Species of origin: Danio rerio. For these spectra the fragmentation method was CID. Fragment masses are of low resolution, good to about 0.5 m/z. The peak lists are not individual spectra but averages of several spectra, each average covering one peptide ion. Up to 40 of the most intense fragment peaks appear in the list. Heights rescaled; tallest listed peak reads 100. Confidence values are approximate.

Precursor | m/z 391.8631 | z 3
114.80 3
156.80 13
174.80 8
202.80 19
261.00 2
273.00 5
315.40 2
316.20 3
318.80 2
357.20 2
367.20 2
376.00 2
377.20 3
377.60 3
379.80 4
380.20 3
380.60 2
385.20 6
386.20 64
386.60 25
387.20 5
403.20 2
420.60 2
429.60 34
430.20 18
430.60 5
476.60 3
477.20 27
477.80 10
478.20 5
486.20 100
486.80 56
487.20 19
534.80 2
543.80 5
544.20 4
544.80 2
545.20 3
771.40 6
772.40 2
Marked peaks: {"273.00": "y4^2", "386.20": "y6^2 +PE", "429.60": "y7^2 +S", "486.20": "y8^2 +L", "543.80": "y9^2 +D", "202.80": "b2 +SD", "156.80": "y1-H2O", "477.20": "y8-H2O^2", "174.80": "y1 or a2"}
Hits:
1) SDLSPEEQLR | high
Theoretical neutral mass: 1172.5673 Da